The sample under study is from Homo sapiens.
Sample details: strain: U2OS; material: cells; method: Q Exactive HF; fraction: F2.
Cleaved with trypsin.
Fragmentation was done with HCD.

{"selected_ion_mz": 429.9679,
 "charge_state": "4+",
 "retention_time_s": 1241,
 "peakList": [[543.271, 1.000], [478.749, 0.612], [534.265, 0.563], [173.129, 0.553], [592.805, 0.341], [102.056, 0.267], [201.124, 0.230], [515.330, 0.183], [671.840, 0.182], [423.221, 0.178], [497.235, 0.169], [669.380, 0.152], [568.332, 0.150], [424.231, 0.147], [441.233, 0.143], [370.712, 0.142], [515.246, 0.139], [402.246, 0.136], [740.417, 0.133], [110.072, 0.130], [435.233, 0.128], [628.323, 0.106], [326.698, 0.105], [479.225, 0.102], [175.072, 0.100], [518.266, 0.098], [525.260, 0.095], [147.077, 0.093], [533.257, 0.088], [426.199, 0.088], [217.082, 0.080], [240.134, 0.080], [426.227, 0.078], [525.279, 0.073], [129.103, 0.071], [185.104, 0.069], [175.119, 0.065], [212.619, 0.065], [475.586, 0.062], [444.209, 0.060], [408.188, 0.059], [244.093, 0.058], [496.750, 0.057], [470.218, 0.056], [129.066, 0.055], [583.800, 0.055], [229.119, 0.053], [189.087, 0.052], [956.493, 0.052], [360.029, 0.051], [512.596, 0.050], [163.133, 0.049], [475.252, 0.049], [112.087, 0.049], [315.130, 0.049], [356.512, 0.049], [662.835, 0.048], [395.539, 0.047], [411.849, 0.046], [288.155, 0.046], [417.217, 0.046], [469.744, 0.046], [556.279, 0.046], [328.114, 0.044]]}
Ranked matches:
1. SLSSSAVESEATHQRK (0.99)
Modified residues: none
Molecular formula: C69H117N23O28
Calculated monoisotopic mass: 1715.8438 Da
Matched intensity: 69%
Bonds covered: 11 of 15
Precursor neutral mass: 1715.842 Da
Peak labels:
102.056: imm. E
110.072: imm. H
112.087: imm. R-NH3
129.103: y1-H2O
147.077: internal SS-CO
173.129: a2
175.072: internal SS
189.087: internal ES-CO
201.124: b2
217.082: internal ES
229.119: internal VE
288.155: b3
370.712: y6(2+)
395.539: y10(3+)
426.227: y7-H2O(2+)
435.233: y7(2+)
444.209: b5-H2O
469.744: y8-H2O(2+)
478.749: y8(2+)
515.246: b6-H2O
533.257: b6
534.265: y9-H2O(2+)
543.271: y9(2+)
568.332: y4
583.800: y10-H2O(2+)
592.805: y10(2+)
628.323: y11(2+)
662.835: y12-H2O(2+)
669.380: y5
671.840: y12(2+)
740.417: y6
956.493: y8